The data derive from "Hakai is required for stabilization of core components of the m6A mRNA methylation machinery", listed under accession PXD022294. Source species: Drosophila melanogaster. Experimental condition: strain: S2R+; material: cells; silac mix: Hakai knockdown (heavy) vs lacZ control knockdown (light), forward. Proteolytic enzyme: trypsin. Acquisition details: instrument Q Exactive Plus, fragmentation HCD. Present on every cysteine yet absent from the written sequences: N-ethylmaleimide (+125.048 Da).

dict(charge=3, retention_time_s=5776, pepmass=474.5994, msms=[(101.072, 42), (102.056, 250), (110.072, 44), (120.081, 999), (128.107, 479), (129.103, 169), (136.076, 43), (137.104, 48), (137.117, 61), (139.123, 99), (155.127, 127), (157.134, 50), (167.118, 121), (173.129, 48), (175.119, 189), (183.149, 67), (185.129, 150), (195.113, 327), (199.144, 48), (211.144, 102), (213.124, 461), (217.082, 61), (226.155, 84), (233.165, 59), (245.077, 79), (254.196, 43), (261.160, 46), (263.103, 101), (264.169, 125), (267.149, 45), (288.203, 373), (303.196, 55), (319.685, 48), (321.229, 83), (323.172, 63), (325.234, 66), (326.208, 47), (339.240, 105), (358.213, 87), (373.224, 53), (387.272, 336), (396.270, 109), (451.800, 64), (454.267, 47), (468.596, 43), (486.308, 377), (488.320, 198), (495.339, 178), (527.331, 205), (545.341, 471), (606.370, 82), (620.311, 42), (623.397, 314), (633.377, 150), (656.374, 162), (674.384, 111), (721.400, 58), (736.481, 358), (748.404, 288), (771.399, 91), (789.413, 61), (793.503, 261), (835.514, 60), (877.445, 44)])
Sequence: KPLFFDEGTVLR (prob. 99%)
Modifications: none
Molecular formula: C67H104N16O18
Explained intensity: 56%
Cleavages seen: 10 of 11
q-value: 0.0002
Interpreted peaks:
mz,ion
120.081,immonium F
545.341,y5
486.308,b4
288.203,y2
387.272,y3
748.404,b6
102.056,immonium E
527.331,y5-H2O
488.320,y4
175.119,y1
656.374,y6-H2O
633.377,b5
264.169,y5-H2O^2
674.384,y6
339.240,b3
211.144,int. PL
263.103,int. FD
771.399,y7-H2O
358.213,int. PLF
226.155,b2
321.229,b3-H2O
245.077,int. DE
183.149,int. PL-CO
789.413,y7
217.082,int. DE-CO
233.165,int. LF-CO
261.160,int. LF
877.445,b7
468.596,precursor-H2O^3
620.311,int. PLFFD